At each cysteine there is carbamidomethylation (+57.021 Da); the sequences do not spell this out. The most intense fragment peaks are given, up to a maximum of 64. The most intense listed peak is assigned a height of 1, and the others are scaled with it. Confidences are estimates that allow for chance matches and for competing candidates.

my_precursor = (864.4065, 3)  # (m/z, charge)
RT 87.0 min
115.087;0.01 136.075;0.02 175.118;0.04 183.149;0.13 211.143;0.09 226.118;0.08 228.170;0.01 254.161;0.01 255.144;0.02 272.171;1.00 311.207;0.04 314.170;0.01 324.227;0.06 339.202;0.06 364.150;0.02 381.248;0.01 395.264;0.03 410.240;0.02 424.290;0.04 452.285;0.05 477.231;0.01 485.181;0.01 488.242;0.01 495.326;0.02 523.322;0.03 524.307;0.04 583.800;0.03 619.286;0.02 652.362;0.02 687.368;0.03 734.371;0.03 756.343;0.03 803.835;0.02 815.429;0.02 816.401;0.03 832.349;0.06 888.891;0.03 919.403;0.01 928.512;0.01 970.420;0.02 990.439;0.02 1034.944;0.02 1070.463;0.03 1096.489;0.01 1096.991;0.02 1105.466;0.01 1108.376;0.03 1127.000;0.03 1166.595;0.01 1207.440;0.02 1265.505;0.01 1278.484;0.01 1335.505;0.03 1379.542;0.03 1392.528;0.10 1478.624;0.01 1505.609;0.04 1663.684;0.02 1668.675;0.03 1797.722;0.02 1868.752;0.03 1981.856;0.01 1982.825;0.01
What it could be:
  GAPILAEYLGGAVNCDAYHMTDPR: 0.99
Elemental formula: C112H171N31O36S2
Precursor error: +1.2 ppm
Backbone bonds with an ion: 18 of 23
From protein: 3-oxoacyl-[acyl-carrier-protein] synthase I, chloroplastic (AXG93_1200s1550, A0A176WKY2)
Protein positions: 318-341
Species: Marchantia polymorpha
Neutral mass: 2590.198 Da
Stretches of unproven order: G1-P3, G11-V13, T21-D22
Fragment ions:
- 272.171: y2
- 183.149: internal PI-CO
- 211.143: internal PI
- 226.118: b3
- 339.202: b4
- 324.227: internal PIL
- 832.349: y15^2+
- 452.285: b5
- 311.207: a4
- 175.118: y1
- 424.290: a5
- 524.307: internal PILAE
- 1379.542: y11
- 756.343: y6
- 1070.463: y19^2+
- 888.891: y16^2+
- 523.322: b6
- 395.264: internal APIL
- 687.368: internal PILAEY
- 1127.000: y20^2+
- 970.420: y17^2+
- 652.362: b7
- 619.286: y5
- 1034.944: y18^2+
- 815.429: b8
- 1663.684: y15
- 364.150: internal AEY
- 495.326: a6
- 136.075: immonium Y
- 255.144: y2-NH3
- 803.835: y14^2+
- 990.439: y8
- 477.231: internal LAEY
- 919.403: y7
- 314.170: internal LAE
- 485.181: internal HMTD
- 1105.466: y9
- 1265.505: y10
- 488.242: y4
- 928.512: b9
- 254.161: y2-H2O

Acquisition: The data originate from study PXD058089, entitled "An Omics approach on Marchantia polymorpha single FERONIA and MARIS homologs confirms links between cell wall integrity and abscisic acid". Organism: Marchantia polymorpha. Sample conditions: run type: fraction series; material: thallus with rhizoids; pooled conditions: Tak-1, Tak-2, Mpfer-1, Mpmri-1; extract: strong cation exchange fractionation; fraction: SCX fraction 8. The digest was prepared with trypsin. Acquisition: HCD on Q Exactive Plus.